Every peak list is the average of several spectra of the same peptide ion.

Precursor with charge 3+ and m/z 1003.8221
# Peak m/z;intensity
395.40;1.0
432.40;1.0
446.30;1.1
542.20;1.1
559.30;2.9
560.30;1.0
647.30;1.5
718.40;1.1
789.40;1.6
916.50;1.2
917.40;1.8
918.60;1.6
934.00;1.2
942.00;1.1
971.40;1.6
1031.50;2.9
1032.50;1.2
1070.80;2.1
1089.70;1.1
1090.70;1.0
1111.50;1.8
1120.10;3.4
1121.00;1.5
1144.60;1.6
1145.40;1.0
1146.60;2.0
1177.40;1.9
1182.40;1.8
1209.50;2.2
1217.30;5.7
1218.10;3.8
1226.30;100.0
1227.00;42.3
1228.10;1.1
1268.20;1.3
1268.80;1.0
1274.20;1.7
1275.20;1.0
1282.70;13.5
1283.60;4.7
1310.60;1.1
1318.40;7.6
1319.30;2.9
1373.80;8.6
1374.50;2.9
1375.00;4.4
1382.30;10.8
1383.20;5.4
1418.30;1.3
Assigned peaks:
* 1226.30 = y24++
* 1282.70 = y25++
* 1382.30 = y27++
* 1373.80 = b27-H2O++ or y27-NH3++
* 1318.40 = y26++
* 1217.30 = y24-H2O++
* 1120.10 = y22++
* 1031.50 = y11+
* 1070.80 = y21++
* 1146.60 = b21++
* 1032.50 = y11+ isotope
Proposed peptides:
  VM[+15.9949]QALPDVEQAVTHAC[+57.0215]VINQAAATGGDAR	very strong, 99%
PTMs: oxidation on M2 and carbamidomethylation on C16
Elemental formula: C124H205N39O44S2
Theoretical neutral mass: 3008.4444 Da
Cleavages seen: 8 of 28
Source protein: Enterobactin synthase component F (entF, P11454)
Location: 875-903
Taxon: Escherichia coli

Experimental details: The sample was prepared from Escherichia coli. MS/MS fragmentation: CID. Fragments were measured at unit resolution, so match them within 0.5 m/z.